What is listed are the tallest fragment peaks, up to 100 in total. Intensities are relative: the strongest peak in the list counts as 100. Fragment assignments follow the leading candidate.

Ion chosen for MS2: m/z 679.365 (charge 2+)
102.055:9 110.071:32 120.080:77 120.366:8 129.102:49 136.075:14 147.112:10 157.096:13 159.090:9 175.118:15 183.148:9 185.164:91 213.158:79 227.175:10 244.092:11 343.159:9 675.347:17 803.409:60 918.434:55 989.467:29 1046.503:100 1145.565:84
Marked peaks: 175.12 [y1 +R] | 675.35 [y5] | 803.41 [y7 +GA] | 918.43 [y8 +D] | 989.47 [y9 +A] | 1046.50 [y10 +G] | 1145.57 [y11 +V] | 213.16 [b2 +LV] | 185.16 [a2] | 129.10 [int. VG-CO] | 157.10 [int. VG] | 244.09 [int. GAD] | 343.16 [int. VGAD] | 159.09 [imm. W]
Likeliest peptide: LVVGADGANSWLR [0.99]
Mods: none; Formula: C60H96N18O18; Monoisotopic mass: 1356.7150 Da; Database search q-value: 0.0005; Species: Vibrio cholerae; Precursor neutral mass: 1356.715 Da; Residues the ladder does not order: L1-V2, G7-A8, N9-L12

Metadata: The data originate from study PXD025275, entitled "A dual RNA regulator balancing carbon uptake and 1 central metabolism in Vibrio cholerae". organism=Vibrio cholerae O1 biovar El Tor str. N16961. Conditions of this sample: material: cell lysate immunoprecipitate; genotype: wild type with empty vector control; treatment: anti-FLAG pull-down; medium: LB; time: mid-log phase. Peptides were produced with trypsin as the protease. Fragmentation: HCD; instrument: Q Exactive Plus.